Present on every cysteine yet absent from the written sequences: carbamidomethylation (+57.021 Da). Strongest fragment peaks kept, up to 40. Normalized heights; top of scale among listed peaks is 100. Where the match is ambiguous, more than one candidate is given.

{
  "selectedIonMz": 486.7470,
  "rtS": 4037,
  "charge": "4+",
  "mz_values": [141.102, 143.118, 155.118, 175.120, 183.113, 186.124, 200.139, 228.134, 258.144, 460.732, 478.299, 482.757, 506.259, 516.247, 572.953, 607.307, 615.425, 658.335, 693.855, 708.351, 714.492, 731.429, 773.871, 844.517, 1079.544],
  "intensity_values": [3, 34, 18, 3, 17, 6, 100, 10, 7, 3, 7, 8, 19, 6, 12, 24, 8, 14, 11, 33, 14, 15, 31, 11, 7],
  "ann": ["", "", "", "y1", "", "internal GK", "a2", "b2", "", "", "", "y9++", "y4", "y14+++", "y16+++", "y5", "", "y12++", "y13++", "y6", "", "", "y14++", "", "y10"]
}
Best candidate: NIGICAHVDAGKTTTTER
Estimated probability: 99%
Competing matches: -
Mods: only the fixed ones | Elemental formula: C79H134N26O29S | Theoretical neutral mass: 1942.9531 Da | Precursor mass error: +3.0 ppm | Share of listed intensity explained: 68% | Backbone bonds with an ion: 10 of 17 | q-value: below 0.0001 | Organism: Pseudomonas putida

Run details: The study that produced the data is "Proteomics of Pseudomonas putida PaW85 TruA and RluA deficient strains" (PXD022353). The sample comes from Pseudomonas putida KT2440. Recorded for this sample: strain: PaW85 (KT2440 isogenic); material: whole cells; genotype: rluA deletion; medium: M9 glucose + casamino acids; time: mid-log phase. Digested with trypsin. Acquired on LTQ Orbitrap XL.